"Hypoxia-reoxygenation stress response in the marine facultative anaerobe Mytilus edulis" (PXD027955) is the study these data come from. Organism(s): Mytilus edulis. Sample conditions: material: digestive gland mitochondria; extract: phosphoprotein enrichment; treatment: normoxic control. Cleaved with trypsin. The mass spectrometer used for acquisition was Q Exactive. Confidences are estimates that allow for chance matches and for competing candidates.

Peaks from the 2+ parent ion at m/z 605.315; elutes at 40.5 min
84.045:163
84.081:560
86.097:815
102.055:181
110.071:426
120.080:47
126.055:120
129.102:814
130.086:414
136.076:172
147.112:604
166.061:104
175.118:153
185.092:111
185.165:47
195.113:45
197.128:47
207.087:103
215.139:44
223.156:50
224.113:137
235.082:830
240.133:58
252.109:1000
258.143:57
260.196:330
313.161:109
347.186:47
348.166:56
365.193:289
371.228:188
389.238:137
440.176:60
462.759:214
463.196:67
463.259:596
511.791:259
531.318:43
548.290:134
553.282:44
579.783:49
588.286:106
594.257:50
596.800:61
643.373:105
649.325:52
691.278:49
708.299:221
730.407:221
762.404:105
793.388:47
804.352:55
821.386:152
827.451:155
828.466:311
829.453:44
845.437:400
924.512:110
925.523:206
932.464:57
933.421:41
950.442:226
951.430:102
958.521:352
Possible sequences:
  NHIDGNGIEIK: high, 99%
Elemental formula: C51H84N16O18; Share of listed intensity explained: 69%; Backbone bonds with an ion: 8 of 10; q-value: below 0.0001; Stretches of unproven order: G5-G7
Peak labels: 84.05 (immonium E-H2O), 84.08 (immonium K-NH3), 86.10 (immonium L/I), 102.06 (immonium E), 110.07 (immonium H), 129.10 (y1-H2O), 130.09 (y1-NH3), 147.11 (y1), 224.11 (a2), 235.08 (b2-NH3), 252.11 (b2), 260.20 (y2), 347.19 (b3-H2O), 348.17 (b3-NH3), 365.19 (b3), 371.23 (y3-H2O), 389.24 (y3), 463.20 (b4-NH3), 548.29 (y10++), 596.80 (precursor-NH3++), 691.28 (b7-NH3), 708.30 (b7), 730.41 (y7), 793.39 (a8), 804.35 (b8-NH3), 821.39 (b8), 845.44 (y8), 950.44 (b9), 958.52 (y9)